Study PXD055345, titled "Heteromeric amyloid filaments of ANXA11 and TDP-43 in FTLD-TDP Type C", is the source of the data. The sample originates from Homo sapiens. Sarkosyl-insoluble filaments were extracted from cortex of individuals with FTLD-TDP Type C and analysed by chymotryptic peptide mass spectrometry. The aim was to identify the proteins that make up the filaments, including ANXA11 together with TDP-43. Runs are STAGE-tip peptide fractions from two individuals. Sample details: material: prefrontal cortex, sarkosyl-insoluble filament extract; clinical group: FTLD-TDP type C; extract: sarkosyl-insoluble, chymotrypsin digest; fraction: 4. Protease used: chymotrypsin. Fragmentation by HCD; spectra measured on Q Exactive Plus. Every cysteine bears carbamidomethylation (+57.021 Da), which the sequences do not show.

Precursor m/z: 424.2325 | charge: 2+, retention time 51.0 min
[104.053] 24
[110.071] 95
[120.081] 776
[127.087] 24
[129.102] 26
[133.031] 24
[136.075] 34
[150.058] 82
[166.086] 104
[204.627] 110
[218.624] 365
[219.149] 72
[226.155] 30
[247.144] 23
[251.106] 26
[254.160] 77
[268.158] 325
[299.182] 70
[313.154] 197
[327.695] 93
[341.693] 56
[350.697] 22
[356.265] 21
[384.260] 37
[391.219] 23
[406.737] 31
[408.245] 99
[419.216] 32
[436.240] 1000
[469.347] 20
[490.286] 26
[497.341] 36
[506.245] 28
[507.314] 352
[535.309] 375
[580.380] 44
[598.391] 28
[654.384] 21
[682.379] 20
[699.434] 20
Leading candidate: RAAHVFF
Estimated probability: 0.95
Monoisotopic mass: 846.4501 Da
Explained intensity: 82%
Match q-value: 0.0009
Source protein: Syntaxin-binding protein 1 (STXBP1, P61764)
Residues: 100-106
Protein's organism: Homo sapiens
Precursor neutral mass: 846.450 Da
Residues whose order the peaks leave open: R1-A3
Fragment annotation: 166.086 = y1+ +F | 313.154 = y2+ +F | 299.182 = b3+ +RAA | 436.240 = b4+ +H | 218.624 = b4++ | 535.309 = b5+ +V | 268.158 = b5++ | 682.379 = b6+ +F | 341.693 = b6++ | 419.216 = b4-NH3+ | 408.245 = a4+ | 507.314 = a5+ | 654.384 = a6+ | 219.149 = internal-VF-CO | 247.144 = internal-VF | 110.071 = imm H | 120.081 = imm F